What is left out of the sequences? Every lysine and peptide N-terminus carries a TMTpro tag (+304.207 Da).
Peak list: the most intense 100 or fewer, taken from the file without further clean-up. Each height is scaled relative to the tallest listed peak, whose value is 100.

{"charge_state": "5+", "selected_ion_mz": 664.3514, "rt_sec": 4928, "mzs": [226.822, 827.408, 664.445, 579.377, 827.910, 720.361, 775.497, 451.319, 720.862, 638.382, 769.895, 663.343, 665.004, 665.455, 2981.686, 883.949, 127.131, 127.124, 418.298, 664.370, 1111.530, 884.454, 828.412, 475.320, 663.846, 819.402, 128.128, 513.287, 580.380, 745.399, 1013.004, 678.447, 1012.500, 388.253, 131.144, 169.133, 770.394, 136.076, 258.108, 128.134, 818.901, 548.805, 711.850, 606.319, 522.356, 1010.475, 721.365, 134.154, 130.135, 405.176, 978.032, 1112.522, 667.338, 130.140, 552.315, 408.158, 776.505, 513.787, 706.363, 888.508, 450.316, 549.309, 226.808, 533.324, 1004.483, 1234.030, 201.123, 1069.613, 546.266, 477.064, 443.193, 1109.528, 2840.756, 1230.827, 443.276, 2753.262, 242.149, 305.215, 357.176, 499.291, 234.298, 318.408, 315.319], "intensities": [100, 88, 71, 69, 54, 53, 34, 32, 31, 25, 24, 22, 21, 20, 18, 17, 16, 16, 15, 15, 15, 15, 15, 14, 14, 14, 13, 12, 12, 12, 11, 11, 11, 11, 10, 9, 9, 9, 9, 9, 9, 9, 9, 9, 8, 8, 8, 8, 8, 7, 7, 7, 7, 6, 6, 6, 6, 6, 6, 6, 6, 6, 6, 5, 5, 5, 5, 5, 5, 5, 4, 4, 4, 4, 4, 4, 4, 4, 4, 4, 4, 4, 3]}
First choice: IINGGEHADNNVDIQEFMIQPVGAK
Confidence: near certain
PTMs: only the fixed ones
Calculated mass: 3316.7371 Da
Intensity explained: 60%
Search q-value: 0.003
Precursor neutral mass: 3316.721 Da
Termini: one end was not made by the enzyme
Order not fixed by the main ion series: I2-E6, Q15-E16, F17-Q20
What each peak is:
mz,ion
451.32,y1+ +K
522.36,y2+ +A
579.38,y3+ +G
678.45,y4+ +V
775.50,y5+ +P
388.25,y5++
418.30,b1+ +I
888.51,b6+
513.29,b7++ +H
548.81,b8++ +A
606.32,b9++ +D
720.36,b11++ +NN
769.90,b12++ +V
827.41,b13++ +D
883.95,b14++ +I
1012.50,b16++ +QE
711.85,b11-NH3++
818.90,b13-NH3++
242.15,IQ internal
258.11,QE internal
357.18,DIQ internal
405.18,QEF internal
408.16,EFM internal
305.22,tag ion
127.12,tag reporter
127.13,tag reporter
128.13,tag reporter
128.13,tag reporter
130.14,tag reporter
130.14,tag reporter
131.14,tag reporter
134.15,tag reporter
513.79,b7++ isotope
549.31,b8++ isotope
580.38,y3+ isotope
720.86,b11++ isotope
721.37,b11++ 2nd isotope
770.39,b12++ isotope
776.51,y5+ isotope
819.40,b13-NH3++ isotope
827.91,b13++ isotope
828.41,b13++ 2nd isotope
884.45,b14++ isotope
1013.00,b16++ isotope

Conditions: Protease for the digest: trypsin. Instrument: Orbitrap Fusion Lumos.